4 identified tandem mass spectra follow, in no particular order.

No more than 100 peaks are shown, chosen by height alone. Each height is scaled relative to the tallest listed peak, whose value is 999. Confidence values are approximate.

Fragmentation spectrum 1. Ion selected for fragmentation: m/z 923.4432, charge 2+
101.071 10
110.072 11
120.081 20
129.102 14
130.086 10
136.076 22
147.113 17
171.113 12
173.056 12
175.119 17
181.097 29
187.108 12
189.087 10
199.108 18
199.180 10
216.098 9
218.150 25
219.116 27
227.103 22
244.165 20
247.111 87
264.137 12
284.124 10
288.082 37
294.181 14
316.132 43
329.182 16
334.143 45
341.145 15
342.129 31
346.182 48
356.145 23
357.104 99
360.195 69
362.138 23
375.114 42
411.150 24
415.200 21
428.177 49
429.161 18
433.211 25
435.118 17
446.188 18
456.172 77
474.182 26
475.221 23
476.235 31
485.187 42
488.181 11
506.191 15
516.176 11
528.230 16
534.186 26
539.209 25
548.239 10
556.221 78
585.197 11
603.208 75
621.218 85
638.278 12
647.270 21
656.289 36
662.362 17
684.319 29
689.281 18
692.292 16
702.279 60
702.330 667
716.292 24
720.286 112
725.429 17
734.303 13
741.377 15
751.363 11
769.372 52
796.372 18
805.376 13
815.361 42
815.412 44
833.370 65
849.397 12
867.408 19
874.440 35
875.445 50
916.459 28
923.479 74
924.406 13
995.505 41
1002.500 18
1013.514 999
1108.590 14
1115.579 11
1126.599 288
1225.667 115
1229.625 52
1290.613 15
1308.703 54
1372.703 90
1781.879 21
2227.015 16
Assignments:
129.102  y1-18
130.086  y1-17
147.113  y1
171.113  PT-28 internal
173.056  b2
181.097  PT-18 internal
187.108  SV internal
199.108  PT internal
218.150  y2
219.116  VM[Oxidation]-28 internal
227.103  PE internal
247.111  VM[Oxidation] internal
288.082  b3
316.132  SVM[Oxidation]-18 internal
329.182  y3-18
334.143  SVM[Oxidation] internal
356.145  PEE internal
357.104  b4-18
360.195  M[Oxidation]VL internal
375.114  b4
433.211  SVM[Oxidation]V internal
446.188  a5
456.172  b5-18
474.182  b5
476.235  y4
485.187  PEEE internal
556.221  PEEEA internal
603.208  b6-18
621.218  b6
656.289  b7-64
684.319  y6-18
692.292  a7
702.279  b7-18
702.330  y6
720.286  b7
769.372  b8-64
805.376  a8
815.361  b8-18
815.412  y7
833.370  b8
916.459  y8
995.505  y9-18
1013.514  y9
1108.590  y10-18
1126.599  y10
1225.667  y11
1308.703  y12-64
1372.703  y12
Assignment: DGDSVM[Oxidation]VLPTIPEEEAK [0.99]
Modifications: oxidation on M6; Chemical formula: C78H128N18O31S; Bond coverage: 13 of 16

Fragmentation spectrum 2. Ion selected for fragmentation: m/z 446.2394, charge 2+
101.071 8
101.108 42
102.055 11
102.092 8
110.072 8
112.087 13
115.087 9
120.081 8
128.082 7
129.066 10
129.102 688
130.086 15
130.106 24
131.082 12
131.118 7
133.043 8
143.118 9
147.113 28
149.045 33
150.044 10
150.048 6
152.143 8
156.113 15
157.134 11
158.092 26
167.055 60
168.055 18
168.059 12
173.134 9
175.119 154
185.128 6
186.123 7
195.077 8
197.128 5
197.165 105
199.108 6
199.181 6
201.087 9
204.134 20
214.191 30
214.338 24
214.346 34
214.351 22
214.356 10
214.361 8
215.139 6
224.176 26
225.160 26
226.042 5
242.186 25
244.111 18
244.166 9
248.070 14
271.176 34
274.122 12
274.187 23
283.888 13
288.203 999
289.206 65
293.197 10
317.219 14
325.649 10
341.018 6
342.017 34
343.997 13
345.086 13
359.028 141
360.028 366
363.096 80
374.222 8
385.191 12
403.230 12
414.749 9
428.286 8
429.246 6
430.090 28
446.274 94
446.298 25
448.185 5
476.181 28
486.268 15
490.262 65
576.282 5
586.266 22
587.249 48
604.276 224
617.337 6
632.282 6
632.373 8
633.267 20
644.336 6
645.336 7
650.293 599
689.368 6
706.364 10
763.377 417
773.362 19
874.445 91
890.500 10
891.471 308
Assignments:
101.108  a1
112.087  imm R-17
133.043  imm C(cam)
158.092  y1-17
175.119  y1
214.191  a2
224.176  b2-18
225.160  b2-17
242.186  b2
248.070  C[Carbamidomethyl]S internal
271.176  y2-17
274.122  IC[Carbamidomethyl] internal
288.203  y2
289.206  y2+i
325.649  y5^2
345.086  C[Carbamidomethyl]SD-18 internal
363.096  C[Carbamidomethyl]SD internal
374.222  a3
385.191  b3-17
403.230  y3
476.181  IC[Carbamidomethyl]SD internal
490.262  y4
576.282  a5
586.266  b5-18
587.249  b5-17
604.276  b5
632.282  y5-18
633.267  y5-17
650.293  y5
763.377  y6
891.471  prec
Assignment: KIC[Carbamidomethyl]SDIR [0.99]
Modifications: carbamidomethylation on C3; Chemical formula: C36H66N12O12S; Bond coverage: 6 of 6

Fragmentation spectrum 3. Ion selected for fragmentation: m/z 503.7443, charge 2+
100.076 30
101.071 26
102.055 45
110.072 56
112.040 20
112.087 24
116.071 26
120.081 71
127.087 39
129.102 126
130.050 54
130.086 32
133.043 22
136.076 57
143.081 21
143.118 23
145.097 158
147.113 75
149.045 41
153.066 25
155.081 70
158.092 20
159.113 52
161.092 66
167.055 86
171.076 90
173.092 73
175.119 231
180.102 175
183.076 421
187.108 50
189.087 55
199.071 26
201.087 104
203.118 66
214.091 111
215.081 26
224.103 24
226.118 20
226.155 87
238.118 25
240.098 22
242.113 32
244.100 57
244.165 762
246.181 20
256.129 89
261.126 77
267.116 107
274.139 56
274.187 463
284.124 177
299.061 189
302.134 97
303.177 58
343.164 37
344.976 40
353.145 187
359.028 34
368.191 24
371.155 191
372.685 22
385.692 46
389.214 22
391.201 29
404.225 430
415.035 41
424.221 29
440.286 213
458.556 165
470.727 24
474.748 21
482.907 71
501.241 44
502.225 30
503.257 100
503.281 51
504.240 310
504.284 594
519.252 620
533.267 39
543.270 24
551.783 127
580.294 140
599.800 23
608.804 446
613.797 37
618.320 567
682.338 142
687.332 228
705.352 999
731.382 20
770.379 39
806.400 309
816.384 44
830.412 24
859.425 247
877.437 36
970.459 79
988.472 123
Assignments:
101.071  imm Q
102.055  a1
112.087  imm R-17
130.050  b1
158.092  y1-17
159.113  SV-28 internal
161.092  TS-28 internal
171.076  TS-18 internal
173.092  a2
175.119  y1
183.076  b2-18
187.108  SV internal
189.087  TS internal
201.087  b2
274.139  a3
284.124  b3-18
302.134  b3
303.177  y2
371.155  b4-18
404.225  y3
501.241  y4-18
519.252  y4
618.320  y5
705.352  y6
806.400  y7
859.425  y8-18
877.437  y8
Assignment: [Acetyl]-SATSVDTQR [0.99]
Modifications: acetylation on the N-terminus; Chemical formula: C39H67N13O18; Bond coverage: 8 of 8

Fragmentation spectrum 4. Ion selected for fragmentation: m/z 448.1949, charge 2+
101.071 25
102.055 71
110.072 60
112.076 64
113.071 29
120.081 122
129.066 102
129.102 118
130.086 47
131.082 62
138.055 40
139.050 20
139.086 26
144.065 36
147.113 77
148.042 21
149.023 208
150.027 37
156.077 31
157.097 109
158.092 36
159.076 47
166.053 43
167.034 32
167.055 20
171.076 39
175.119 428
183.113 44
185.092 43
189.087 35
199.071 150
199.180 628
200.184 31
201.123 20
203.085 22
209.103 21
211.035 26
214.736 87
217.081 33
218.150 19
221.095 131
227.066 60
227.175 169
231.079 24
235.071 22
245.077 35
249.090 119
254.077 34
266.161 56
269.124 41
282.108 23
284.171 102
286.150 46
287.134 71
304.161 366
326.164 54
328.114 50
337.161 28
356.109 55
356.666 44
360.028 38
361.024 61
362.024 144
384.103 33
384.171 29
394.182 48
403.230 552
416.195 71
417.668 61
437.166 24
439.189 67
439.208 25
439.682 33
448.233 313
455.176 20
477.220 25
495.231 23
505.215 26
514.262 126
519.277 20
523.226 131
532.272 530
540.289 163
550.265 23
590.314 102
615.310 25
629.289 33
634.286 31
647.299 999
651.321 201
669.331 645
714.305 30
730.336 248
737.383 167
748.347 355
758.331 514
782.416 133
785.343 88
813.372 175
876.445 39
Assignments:
102.055  imm E
158.092  y1-17
175.119  y1
185.092  b2-64
221.095  a2
231.079  b2-18
249.090  b2
286.150  y2-18
287.134  y2-17
304.161  y2
403.230  y3
416.195  prec-64^2
439.189  prec-18^2
439.682  prec-17^2
514.262  y4-18
532.272  y4
629.289  y5-18
647.299  y5
730.336  y6-18
748.347  y6
Assignment: M[Oxidation]TDEVER [0.99]
Modifications: oxidation on M1; Chemical formula: C34H58N10O16S; Bond coverage: 6 of 6

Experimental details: The biological material was derived from Homo sapiens. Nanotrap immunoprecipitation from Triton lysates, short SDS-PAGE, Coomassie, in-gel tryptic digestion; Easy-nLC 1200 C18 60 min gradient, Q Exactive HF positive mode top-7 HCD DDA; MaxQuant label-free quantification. enzyme=trypsin. The peptides were measured on Q Exactive HF. Peaks come from MaxQuant's processed lists, in which most multiply charged fragments are given as 1+.